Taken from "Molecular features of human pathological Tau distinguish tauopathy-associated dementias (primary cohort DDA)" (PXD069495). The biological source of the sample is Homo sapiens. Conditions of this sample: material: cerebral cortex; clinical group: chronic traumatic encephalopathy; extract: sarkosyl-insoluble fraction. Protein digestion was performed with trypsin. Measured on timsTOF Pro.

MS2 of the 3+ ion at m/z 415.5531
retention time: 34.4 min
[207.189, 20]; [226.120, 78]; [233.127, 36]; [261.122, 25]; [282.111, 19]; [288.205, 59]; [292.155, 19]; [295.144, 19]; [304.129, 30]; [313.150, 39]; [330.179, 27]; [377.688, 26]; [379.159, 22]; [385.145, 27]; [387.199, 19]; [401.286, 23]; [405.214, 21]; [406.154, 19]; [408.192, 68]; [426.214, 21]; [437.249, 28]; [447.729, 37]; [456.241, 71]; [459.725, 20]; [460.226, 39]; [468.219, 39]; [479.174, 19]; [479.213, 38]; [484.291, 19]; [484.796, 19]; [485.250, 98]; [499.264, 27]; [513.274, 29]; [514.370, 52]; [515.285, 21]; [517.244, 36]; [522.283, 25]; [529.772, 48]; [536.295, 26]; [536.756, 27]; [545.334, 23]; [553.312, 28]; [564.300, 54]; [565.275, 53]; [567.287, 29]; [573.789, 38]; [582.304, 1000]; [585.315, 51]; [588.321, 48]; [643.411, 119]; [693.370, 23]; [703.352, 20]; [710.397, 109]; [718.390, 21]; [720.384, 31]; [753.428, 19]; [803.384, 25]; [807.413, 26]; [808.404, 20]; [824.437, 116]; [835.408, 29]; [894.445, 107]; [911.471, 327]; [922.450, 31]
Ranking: {"VSFSNKPYFR": "firm, 99%"}
Formula: C59H85N15O15; Precursor error: +2.0 ppm; Intensity explained: 61%; Bond coverage: 6 of 9; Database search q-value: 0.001; Source protein: Vacuolar protein sorting-associated protein 51 homolog (VPS51, Q9UID3); Protein's organism: Homo sapiens; Observed mass: 1243.637 Da; Cleavage: one end was not made by the enzyme; Residues the ladder does not order: V1-S2, Y8-R10
Ion assignments:
[207.189, 20] unknown; [226.120, 78] unknown; [233.127, 36] internal PY-CO; [261.122, 25] internal PY; [282.111, 19] unknown; [288.205, 59] unknown; [292.155, 19] unknown; [295.144, 19] unknown; [304.129, 30] unknown; [313.150, 39] unknown; [330.179, 27] internal SNK; [377.688, 26] unknown; [379.159, 22] unknown; [385.145, 27] unknown; [387.199, 19] unknown; [401.286, 23] unknown; [405.214, 21] unknown; [406.154, 19] unknown; [408.192, 68] internal PYF; [426.214, 21] unknown; [437.249, 28] unknown; [447.729, 37] y7-NH3 2+; [456.241, 71] y7 2+; [459.725, 20] unknown; [460.226, 39] unknown; [468.219, 39] y3-NH3; [479.174, 19] unknown; [479.213, 38] unknown; [484.291, 19] unknown; [484.796, 19] unknown; [485.250, 98] y3; [499.264, 27] unknown; [513.274, 29] unknown; [514.370, 52] unknown; [515.285, 21] unknown; [517.244, 36] b5-H2O; [522.283, 25] unknown; [529.772, 48] y8 2+; [536.295, 26] unknown; [536.756, 27] unknown; [545.334, 23] unknown; [553.312, 28] unknown; [564.300, 54] unknown; [565.275, 53] y4-NH3; [567.287, 29] unknown; [573.789, 38] unknown; [582.304, 1000] y4; [585.315, 51] unknown; [588.321, 48] unknown; [643.411, 119] unknown; [693.370, 23] y5-NH3; [703.352, 20] unknown; [710.397, 109] y5; [718.390, 21] unknown; [720.384, 31] unknown; [753.428, 19] unknown; [803.384, 25] unknown; [807.413, 26] y6-NH3; [808.404, 20] unknown; [824.437, 116] y6; [835.408, 29] unknown; [894.445, 107] y7-NH3; [911.471, 327] y7; [922.450, 31] unknown